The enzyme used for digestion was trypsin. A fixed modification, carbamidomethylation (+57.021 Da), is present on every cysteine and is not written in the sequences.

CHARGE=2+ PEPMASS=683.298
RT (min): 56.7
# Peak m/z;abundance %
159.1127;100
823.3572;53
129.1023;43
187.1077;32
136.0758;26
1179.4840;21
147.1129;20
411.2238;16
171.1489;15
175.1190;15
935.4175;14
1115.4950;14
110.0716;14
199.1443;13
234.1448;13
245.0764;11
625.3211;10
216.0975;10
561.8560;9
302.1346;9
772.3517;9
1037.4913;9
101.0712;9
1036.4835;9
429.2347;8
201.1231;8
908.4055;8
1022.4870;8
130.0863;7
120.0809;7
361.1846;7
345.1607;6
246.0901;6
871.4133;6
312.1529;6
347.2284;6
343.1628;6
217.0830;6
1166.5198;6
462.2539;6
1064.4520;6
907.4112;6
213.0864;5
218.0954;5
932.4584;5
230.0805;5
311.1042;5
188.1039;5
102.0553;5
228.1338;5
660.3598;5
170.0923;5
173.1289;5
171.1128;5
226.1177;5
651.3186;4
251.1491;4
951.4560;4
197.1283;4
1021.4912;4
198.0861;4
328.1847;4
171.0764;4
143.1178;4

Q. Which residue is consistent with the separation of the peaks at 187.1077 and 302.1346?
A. A difference of 115.0269 is observed; it matches aspartate (D), residue mass 115.0269.

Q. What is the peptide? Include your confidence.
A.
1. SVDEYM(ox)YDISK	almost certain

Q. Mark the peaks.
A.
m/z 159.1127: a2
m/z 129.1023: y1-H2O
m/z 187.1077: b2
m/z 136.0758: Imm-Y
m/z 1179.4840: y9
m/z 147.1129: y1
m/z 935.4175: y7
m/z 1115.4950: y9-CH4SO
m/z 234.1448: y2
m/z 625.3211: y5
m/z 302.1346: b3
m/z 772.3517: y6
m/z 130.0863: y1-NH3
m/z 871.4133: y7-CH4SO
m/z 347.2284: y3
m/z 462.2539: y4
m/z 1064.4520: y8
m/z 102.0553: Imm-E

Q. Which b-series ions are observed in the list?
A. b2 and b3.

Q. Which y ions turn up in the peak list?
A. y1, y2, y3, y4, y5, y6, y7, y8 and y9.